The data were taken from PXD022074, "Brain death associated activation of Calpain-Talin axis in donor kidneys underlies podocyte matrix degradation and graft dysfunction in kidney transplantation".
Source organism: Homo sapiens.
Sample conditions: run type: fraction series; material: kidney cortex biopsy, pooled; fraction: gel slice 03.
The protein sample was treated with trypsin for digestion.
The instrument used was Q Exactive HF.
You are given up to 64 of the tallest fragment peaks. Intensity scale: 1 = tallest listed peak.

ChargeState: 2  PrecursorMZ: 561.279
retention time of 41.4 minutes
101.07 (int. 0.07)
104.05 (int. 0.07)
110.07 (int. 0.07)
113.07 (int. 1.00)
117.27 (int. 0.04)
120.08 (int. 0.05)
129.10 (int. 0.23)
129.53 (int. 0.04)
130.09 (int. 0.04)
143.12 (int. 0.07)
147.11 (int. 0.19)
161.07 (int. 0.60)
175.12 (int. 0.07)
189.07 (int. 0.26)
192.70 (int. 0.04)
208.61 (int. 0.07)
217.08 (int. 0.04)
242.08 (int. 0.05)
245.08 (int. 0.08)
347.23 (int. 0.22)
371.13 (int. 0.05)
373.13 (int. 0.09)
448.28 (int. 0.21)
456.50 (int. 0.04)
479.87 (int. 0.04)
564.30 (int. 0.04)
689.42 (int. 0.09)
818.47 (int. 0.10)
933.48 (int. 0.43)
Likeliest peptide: GMDEQLTSLK, near certain
Mods: none; Formula: C46H80N12O18S; Share of listed intensity explained: 62%; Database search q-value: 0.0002; Organism: Homo sapiens; Order not shown by the fragments: G1-M2, Q5-L6, S8-L9
Peak identities:
Imm-Q	101.07
Imm-M	104.05
y1-H2O+	129.10
y1-NH3+	130.09
y1+	147.11
a2+	161.07
b2+	189.07
int DE-CO	217.08
int DE	245.08
y3+	347.23
int DEQ	373.13
y4+	448.28
y6+	689.42
y7+	818.47
y8+	933.48